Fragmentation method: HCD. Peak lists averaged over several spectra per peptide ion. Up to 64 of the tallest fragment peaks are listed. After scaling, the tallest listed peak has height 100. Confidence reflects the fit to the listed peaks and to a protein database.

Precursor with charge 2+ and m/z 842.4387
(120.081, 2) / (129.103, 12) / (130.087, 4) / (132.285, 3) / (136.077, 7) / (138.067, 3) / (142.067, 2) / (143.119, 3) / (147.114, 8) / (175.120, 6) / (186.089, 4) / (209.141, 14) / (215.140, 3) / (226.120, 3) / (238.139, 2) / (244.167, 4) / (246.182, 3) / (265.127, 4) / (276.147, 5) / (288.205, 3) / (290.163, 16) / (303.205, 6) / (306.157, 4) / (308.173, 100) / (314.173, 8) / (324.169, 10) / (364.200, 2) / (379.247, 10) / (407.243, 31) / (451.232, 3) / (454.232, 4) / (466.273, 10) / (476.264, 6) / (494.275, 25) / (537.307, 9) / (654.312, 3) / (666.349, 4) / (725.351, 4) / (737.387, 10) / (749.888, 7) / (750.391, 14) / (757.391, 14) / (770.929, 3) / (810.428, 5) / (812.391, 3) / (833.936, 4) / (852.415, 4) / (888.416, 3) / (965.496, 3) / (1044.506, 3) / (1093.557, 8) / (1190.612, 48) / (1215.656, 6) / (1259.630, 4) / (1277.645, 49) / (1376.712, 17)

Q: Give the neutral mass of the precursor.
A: Evaluating 2 × (m/z − 1.00728) gives 1682.863 Da.

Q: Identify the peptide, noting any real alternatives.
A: AVHVSPGALDAEAYGVK
Estimated probability: 0.99

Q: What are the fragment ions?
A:
308.17 → b3
1277.65 → y13
1190.61 → y12
407.24 → b4
494.28 → b5
1376.71 → y14
290.16 → b3-18
757.39 → y15^2
129.10 → y1-18
324.17 → internal-HVS
737.39 → y7
379.25 → a4
466.27 → y4
537.31 → y5
1093.56 → y11
147.11 → y1
136.08 → imm. Y
303.21 → y3
476.26 → b5-18
852.42 → y8
454.23 → internal-PGALD
1259.63 → y13-18
306.16 → internal-HVS-18
130.09 → y1-17
833.94 → precursor-17^2
666.35 → y6
965.50 → y9
226.12 → internal-PGA
143.12 → a2
246.18 → y2

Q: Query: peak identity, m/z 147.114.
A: The identity of the m/z 147.114 peak is y1: the last residue (K), charge 1+.

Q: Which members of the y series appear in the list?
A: y1, y2, y3, y4, y5, y6, y7, y8, y9, y11, y12, y13, y14 and y15.

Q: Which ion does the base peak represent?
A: You are looking at b3 at m/z 308.173, which corresponds to the first 3 residues (AVH), charge 1+.